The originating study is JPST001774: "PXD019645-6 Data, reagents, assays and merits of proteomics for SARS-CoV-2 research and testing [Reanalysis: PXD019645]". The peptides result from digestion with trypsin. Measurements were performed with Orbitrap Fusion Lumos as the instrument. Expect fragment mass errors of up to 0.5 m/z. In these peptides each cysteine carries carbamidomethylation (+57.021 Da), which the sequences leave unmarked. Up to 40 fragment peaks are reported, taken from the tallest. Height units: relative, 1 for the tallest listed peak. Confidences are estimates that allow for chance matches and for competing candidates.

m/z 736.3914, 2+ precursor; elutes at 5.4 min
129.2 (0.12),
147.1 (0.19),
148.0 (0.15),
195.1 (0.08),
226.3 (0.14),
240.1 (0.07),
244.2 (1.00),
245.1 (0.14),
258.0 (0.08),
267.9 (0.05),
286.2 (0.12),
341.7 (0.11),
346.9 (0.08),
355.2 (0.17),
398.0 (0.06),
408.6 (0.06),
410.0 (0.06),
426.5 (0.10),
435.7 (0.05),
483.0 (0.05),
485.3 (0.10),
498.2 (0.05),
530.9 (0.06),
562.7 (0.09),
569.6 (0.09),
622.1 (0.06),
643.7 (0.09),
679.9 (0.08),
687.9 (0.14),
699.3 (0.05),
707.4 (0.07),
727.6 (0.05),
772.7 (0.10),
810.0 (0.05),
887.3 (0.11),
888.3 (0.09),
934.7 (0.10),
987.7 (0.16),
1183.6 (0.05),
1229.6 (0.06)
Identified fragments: 147.1 is y(1); 244.2 is y(2); 258.0 is b(2); 355.2 is b(3); 699.3 is b(6); 240.1 is b(2)-H2O; 129.2 is a(1); 727.6 is precursor-H2O++
Best match: RTPNETTSVLEPK (99%)
Calculated monoisotopic mass: 1470.7678 Da; Mass error: +0.3 ppm; Order not shown by the fragments: R1-T2, N4-T6, T7-E11